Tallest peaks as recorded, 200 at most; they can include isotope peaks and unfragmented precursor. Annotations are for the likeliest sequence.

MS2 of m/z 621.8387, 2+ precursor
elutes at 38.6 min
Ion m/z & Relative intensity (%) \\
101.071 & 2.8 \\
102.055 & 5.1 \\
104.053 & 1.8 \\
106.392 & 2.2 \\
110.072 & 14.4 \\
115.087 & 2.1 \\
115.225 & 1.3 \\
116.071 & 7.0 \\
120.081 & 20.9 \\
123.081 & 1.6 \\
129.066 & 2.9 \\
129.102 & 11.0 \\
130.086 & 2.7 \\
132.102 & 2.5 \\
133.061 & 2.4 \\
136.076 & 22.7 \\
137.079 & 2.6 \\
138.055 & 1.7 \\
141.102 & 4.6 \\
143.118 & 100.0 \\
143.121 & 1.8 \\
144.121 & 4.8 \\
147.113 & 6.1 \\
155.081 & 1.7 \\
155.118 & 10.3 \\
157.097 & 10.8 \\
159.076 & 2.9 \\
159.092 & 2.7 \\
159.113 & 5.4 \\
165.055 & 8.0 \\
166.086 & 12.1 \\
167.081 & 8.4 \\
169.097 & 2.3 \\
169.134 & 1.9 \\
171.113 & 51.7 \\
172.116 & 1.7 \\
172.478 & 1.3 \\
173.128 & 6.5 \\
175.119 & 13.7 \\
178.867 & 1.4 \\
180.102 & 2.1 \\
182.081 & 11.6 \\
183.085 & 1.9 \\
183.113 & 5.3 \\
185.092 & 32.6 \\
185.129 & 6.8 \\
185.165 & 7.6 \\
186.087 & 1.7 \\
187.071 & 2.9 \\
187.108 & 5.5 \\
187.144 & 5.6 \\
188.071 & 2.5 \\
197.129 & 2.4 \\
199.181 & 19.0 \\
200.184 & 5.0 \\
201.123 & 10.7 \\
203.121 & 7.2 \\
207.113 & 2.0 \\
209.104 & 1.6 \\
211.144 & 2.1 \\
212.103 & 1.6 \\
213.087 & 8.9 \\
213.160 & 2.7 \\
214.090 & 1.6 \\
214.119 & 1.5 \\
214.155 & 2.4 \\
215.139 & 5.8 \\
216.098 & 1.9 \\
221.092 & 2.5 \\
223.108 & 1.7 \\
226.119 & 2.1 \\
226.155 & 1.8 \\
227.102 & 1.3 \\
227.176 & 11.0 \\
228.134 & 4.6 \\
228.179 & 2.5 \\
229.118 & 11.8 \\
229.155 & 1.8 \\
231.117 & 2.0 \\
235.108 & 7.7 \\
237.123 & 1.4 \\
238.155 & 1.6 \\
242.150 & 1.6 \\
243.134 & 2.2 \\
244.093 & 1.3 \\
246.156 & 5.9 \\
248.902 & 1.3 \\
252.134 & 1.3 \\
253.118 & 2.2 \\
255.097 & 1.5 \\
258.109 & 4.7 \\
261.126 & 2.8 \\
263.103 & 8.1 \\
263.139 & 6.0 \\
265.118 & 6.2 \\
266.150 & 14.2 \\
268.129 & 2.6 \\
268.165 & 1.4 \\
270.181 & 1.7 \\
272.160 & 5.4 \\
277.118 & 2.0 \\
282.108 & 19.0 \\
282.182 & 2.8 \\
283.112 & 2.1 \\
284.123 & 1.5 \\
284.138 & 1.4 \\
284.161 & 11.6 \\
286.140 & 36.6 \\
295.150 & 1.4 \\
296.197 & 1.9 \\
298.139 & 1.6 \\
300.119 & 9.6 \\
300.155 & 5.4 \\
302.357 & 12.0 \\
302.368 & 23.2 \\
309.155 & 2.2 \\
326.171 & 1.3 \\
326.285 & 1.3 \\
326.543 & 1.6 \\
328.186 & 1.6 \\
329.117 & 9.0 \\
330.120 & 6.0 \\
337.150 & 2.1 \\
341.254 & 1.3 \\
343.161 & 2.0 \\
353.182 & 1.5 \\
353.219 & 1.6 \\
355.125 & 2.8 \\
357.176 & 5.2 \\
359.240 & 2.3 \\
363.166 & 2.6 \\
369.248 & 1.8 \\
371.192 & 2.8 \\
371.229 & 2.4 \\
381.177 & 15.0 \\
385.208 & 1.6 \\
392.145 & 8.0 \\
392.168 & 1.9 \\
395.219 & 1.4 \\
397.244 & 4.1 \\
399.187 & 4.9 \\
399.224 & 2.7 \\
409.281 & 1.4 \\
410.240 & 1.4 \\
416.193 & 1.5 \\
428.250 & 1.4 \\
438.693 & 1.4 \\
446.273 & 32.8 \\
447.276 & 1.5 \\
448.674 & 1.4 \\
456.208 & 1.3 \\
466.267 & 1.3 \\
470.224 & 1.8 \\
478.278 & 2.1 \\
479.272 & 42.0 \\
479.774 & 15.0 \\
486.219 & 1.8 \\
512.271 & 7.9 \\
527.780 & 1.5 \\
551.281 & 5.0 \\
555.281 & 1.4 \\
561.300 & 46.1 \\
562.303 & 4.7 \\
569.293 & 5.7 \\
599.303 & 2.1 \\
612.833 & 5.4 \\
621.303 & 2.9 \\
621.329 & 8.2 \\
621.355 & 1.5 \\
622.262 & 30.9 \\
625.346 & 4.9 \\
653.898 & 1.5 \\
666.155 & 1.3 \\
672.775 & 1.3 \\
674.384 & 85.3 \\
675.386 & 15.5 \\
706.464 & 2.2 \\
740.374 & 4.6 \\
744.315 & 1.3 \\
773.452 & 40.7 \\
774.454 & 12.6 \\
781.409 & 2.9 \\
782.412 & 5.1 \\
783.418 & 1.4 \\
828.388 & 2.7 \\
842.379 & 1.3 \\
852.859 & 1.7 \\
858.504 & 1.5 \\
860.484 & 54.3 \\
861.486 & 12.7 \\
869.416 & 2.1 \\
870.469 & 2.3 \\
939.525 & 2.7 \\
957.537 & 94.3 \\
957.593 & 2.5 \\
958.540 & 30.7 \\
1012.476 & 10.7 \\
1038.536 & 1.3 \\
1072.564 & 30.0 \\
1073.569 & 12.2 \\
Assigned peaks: 143.118 -> a2+, 144.121 -> a2+ isotope, 157.097 -> int. PS-CO, 159.113 -> int. SV-CO, 167.081 -> int. PS-H2O, 169.097 -> int. SV-H2O, 171.113 -> b2+, 172.116 -> b2+ isotope, 173.128 -> int. SL-CO, 175.119 -> y1+, 183.113 -> int. SL-H2O, 185.092 -> int. PS, 185.129 -> int. LA, 185.165 -> int. VL-CO, 187.108 -> int. SV, 201.123 -> int. SL, 213.087 -> int. DP, 213.160 -> int. VL, 214.090 -> int. DP isotope, 229.118 -> int. ID, 246.156 -> y2+, 266.150 -> int. PSV-H2O, 268.129 -> b3-H2O+, 272.160 -> int. SLA, 282.108 -> int. DPS-H2O, 283.112 -> int. DPS-H2O isotope, 284.161 -> int. PSV, 286.140 -> b3+, 300.119 -> int. DPS, 326.171 -> int. IDP, 328.186 -> int. VLD, 359.240 -> y3+, 397.244 -> int. PSVL, 399.187 -> int. DPSV, 446.273 -> y4+, 447.276 -> y4+ isotope, 470.224 -> b5+, 479.272 -> y9++, 479.774 -> y9++ isotope, 512.271 -> int. PSVLD, 527.780 -> y10-H2O++, 551.281 -> b6-H2O+, 561.300 -> y5+, 562.303 -> y5+ isotope, 569.293 -> b6+, 599.303 -> int. PSVLDS, 612.833 -> precursor-H2O++, 674.384 -> y6+, 675.386 -> y6+ isotope, 773.452 -> y7+, 774.454 -> y7+ isotope, 860.484 -> y8+, 861.486 -> y8+ isotope, 939.525 -> y9-H2O+, 957.537 -> y9+, 958.540 -> y9+ isotope, 1072.564 -> y10+, 1073.569 -> y10+ isotope
Interpretation: GIDPSVLDSLAR
Estimated confidence: 99%
PTMs: none | Mass error: +1.0 ppm | Explained intensity: 63% | Bonds covered: 10 of 11 | Protein match: Uridylate kinase (pyrH, Q5ZUT0) | Taxon: Legionella pneumophila | Precursor neutral mass: 1241.663 Da | Order not fixed by the main ion series: G1-I2

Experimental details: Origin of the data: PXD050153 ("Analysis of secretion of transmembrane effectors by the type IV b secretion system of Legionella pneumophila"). The sample was obtained from Legionella pneumophila. The protease here was trypsin. The instrument in this experiment was Q Exactive; ions were fragmented by HCD.